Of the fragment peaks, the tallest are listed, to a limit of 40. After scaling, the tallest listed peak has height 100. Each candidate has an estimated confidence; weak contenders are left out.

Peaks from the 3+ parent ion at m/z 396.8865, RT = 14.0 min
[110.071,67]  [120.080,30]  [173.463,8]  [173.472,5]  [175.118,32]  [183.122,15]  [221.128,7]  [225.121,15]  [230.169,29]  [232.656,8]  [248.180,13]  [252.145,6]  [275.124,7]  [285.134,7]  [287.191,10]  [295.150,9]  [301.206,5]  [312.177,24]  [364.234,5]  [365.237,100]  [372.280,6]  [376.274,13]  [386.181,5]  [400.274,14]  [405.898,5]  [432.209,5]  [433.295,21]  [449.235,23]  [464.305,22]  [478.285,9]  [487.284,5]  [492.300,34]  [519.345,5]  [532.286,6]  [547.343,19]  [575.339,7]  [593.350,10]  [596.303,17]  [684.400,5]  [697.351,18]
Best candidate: (+229.16)-YVTFHHR, firm, 98%
Modified residues: a TMT 6/10/11-plex tag on the N-terminus | Formula: C53[13C]4H82N15[15N]O12 | Error: -2.2 ppm | Bond coverage: 5 of 6 | Source protein: Glucoamylase (CTHT_0002240, G0RZA2) | Protein positions: 566-572 | Cleavage: one end was not made by the enzyme | Residues whose order the peaks leave open: Y1-V2
Ions assigned:
[110.071,67][H immonium]  [120.080,30][F immonium]  [173.463,8][?]  [173.472,5][?]  [175.118,32][y1]  [183.122,15][?]  [221.128,7][?]  [225.121,15][y3++]  [230.169,29][cleaved tag]  [232.656,8][?]  [248.180,13][?]  [252.145,6][?]  [275.124,7][internal-HH]  [285.134,7][internal-FH]  [287.191,10][?]  [295.150,9][y2-NH3]  [301.206,5][?]  [312.177,24][y2]  [364.234,5][?]  [365.237,100][a1]  [372.280,6][?]  [376.274,13][?]  [386.181,5][internal-TFH]  [400.274,14][?]  [405.898,5][?]  [432.209,5][y3-NH3]  [433.295,21][?]  [449.235,23][y3]  [464.305,22][a2]  [478.285,9][?]  [487.284,5][?]  [492.300,34][b2]  [519.345,5][?]  [532.286,6][?]  [547.343,19][?]  [575.339,7][b3-H2O]  [593.350,10][b3]  [596.303,17][y4]  [684.400,5][?]  [697.351,18][y5]

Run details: The specimen is from Thermochaetoides thermophila. Conditions of this sample: strain: CGMCC 3.17990; material: mycelium; medium: CCM medium; time: 3 days growth; temperature: 30, 50 and 55 °C mixed in one TMT set; fraction: 11. Proteins were digested with trypsin. Acquisition details: instrument Q Exactive Plus, fragmentation HCD.